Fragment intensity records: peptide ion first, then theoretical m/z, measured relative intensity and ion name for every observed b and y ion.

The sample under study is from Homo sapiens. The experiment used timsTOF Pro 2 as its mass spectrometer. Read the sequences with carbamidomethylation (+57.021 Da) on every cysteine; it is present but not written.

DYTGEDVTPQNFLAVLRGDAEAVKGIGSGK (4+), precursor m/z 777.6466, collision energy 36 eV
279.098 [41] <b2>
348.188 [37] <y4>
380.145 [36] <b3>
408.751 [54] <y9^2>
461.272 [9] <y5>
508.790 [74] <y11^2>
518.293 [39] <y6>
566.209 [36] <b5>
646.388 [49] <y7>
681.236 [41] <b6>
780.305 [35] <b7>
814.460 [39] <y17^2>
816.494 [24] <y9>
871.002 [46] <y18^2>
944.536 [36] <y19^2>
945.536 [58] <y10>
960.479 [52] <b17^2>
1001.558 [41] <y20^2>
1016.573 [33] <y11>
1065.587 [34] <y21^2>
1114.113 [100] <y22^2>
1146.543 [27] <b21^2>
1164.637 [43] <y23^2>
1271.685 [33] <y25^2>

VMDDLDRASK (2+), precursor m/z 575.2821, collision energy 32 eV
234.145 [38] <y2>
346.143 [37] <b3>
461.170 [31] <b4>
461.283 [39] <y4>
576.310 [47] <y5>
689.281 [23] <b6>
689.394 [41] <y6>
804.421 [48] <y7>
845.382 [28] <b7>
916.419 [29] <b8>
919.448 [100] <y8>
1003.451 [58] <b9>
1050.488 [45] <y9>

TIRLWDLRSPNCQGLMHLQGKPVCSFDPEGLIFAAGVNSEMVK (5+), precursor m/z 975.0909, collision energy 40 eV
246.181 [50] <y2>
467.737 [88] <y9^2>
576.790 [100] <y11^2>
707.339 [57] <y6>
785.430 [94] <b6>
806.408 [53] <y7>
831.432 [98] <y16^2>
863.429 [49] <y8>
934.466 [39] <y9>
1005.503 [31] <y10>
1152.572 [85] <y11>
1265.656 [62] <y12>

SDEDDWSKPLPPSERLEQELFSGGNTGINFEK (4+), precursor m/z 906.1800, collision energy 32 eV
276.155 [58] <y2>
404.714 [89] <y7^2>
423.224 [52] <y3>
461.735 [91] <y8^2>
518.757 [74] <y10^2>
537.267 [41] <y4>
562.163 [51] <b5>
562.273 [64] <y11^2>
587.257 [63] <b10^2>
635.807 [100] <y12^2>
650.351 [58] <y5>
707.372 [72] <y6>
808.420 [74] <y7>
922.463 [16] <y8>
963.369 [53] <b8>
979.484 [45] <y9>
1036.506 [50] <y10>
1120.011 [45] <b19^2>
1123.538 [60] <y11>
1176.553 [70] <b20^2>
1176.577 [52] <y21^2>
1225.103 [72] <y22^2>
1250.087 [55] <b21^2>
1270.606 [14] <y12>
1322.114 [72] <b23^2>

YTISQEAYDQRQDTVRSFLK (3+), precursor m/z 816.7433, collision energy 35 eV
265.118 [42] <b2>
465.234 [8] <b4>
593.293 [34] <b5>
625.354 [39] <y10^2>
689.383 [100] <y11^2>
722.336 [12] <b6>
746.897 [35] <y12^2>
793.373 [27] <b7>
828.429 [41] <y13^2>
850.382 [38] <b14^2>
850.515 [34] <y7>
863.947 [47] <y14^2>
928.469 [87] <y15^2>
956.436 [32] <b8>
977.966 [43] <b16^2>
992.498 [47] <y16^2>
1036.014 [33] <y17^2>
1071.463 [26] <b9>
1092.556 [36] <y18^2>
1093.600 [46] <y9>
1143.080 [42] <y19^2>
1151.559 [24] <b19^2>
1598.708 [20] <b13>

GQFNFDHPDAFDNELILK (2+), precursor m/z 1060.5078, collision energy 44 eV
373.281 [38] <y3>
729.451 [62] <y6>
846.353 [90] <b7>
1058.433 [34] <b9>
1062.583 [74] <y9>
1177.610 [77] <y10>
1274.663 [100] <y11>
1411.722 [30] <y12>